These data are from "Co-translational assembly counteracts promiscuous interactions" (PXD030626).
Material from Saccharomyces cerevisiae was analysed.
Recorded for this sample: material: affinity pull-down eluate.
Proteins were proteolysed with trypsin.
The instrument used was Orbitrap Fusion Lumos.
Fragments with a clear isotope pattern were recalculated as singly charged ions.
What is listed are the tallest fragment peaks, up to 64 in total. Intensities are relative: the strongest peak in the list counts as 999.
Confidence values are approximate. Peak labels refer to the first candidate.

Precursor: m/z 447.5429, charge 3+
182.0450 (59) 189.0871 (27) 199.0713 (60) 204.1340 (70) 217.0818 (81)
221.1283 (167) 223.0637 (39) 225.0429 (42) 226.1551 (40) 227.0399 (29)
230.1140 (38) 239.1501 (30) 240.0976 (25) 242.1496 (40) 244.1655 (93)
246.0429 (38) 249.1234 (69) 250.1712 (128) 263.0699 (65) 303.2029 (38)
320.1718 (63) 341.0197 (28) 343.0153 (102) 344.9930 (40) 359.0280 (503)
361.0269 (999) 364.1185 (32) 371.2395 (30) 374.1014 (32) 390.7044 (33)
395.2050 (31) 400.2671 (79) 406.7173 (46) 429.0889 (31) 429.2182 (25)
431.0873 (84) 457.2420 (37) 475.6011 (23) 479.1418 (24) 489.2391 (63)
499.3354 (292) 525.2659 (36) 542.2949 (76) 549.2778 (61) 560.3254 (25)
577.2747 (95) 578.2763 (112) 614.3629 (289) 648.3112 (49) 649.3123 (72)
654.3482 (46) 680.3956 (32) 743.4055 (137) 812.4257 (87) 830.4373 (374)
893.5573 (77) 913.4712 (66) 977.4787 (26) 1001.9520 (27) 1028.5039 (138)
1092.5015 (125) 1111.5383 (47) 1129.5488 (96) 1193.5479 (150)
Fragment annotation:
221.1283: a2+
226.1551: y2-H2O+
244.1655: y2+
249.1234: b2+
250.1712: y4++
364.1185: int TDM(+15.99)
400.2671: y3+
406.7173: y7-H2O++
457.2420: y8-CH4SO++
479.1418: int DM(+15.99)SE
489.2391: y8++
499.3354: y4+
614.3629: y5+
743.4055: y6+
812.4257: y7-H2O+
830.4373: y7+
913.4712: y8-CH4SO+
977.4787: y8+
1028.5039: y9-CH4SO+
1092.5015: y9+
1129.5488: y10-CH4SO+
1193.5479: y10+
Candidate: FTDM(+15.99)SEDVRPK
Reliability: high
Next best: n/a
Calculated mass: 1339.6078 Da
Mass error: -0.7 ppm
Organism: Saccharomyces cerevisiae
Neutral mass: 1339.607 Da
Stretches of unproven order: P10-K11